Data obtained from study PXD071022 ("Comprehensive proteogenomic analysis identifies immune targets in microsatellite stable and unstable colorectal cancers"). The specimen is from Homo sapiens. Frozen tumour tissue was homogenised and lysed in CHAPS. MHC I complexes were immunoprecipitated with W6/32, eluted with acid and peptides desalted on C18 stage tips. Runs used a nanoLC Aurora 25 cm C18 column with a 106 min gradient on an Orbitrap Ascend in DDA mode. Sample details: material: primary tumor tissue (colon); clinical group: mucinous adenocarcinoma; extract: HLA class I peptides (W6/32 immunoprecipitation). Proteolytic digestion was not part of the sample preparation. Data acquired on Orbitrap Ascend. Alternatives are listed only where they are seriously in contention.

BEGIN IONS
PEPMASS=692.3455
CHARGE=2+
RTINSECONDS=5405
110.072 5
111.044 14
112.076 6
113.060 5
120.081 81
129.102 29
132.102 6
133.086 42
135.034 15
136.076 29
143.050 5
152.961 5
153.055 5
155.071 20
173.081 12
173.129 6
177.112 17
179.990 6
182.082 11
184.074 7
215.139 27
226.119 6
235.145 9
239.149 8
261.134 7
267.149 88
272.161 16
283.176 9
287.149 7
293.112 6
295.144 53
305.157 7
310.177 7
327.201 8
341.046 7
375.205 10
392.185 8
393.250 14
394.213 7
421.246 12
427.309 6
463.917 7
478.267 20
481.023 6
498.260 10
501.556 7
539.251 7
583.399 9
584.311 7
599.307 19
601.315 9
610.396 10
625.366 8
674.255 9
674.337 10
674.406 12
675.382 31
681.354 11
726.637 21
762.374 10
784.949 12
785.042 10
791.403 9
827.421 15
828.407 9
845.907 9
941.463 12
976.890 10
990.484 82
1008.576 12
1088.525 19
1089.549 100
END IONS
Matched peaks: 182.082: y1, 310.177: y2, 498.260: y4, 599.307: y5, 827.421: y7, 990.484: y8, 1089.549: y9, 295.144: b2, 394.213: b3, 681.354: y6-NH3, 267.149: a2, 293.112: int(YE), 392.185: int(VYE), 539.251: int(FVYE), 120.081: F immonium, 136.076: Y immonium
Proposed peptide: FFVYEVTSTKY
Confidence in the match: 99%
Other contenders: none
Modifications: none
Elemental formula: C68H94N12O19
Share of listed intensity explained: 46%
Bond coverage: 7 of 10
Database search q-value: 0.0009
Source protein: Dolichyl-diphosphooligosaccharide--protein glycosyltransferase subunit TMEM258 (TMEM258, P61165)
Position in protein: 36-46
Protein's organism: Homo sapiens
Measured neutral mass: 1382.676 Da
Order taken from the database: E5-V6, S8-T9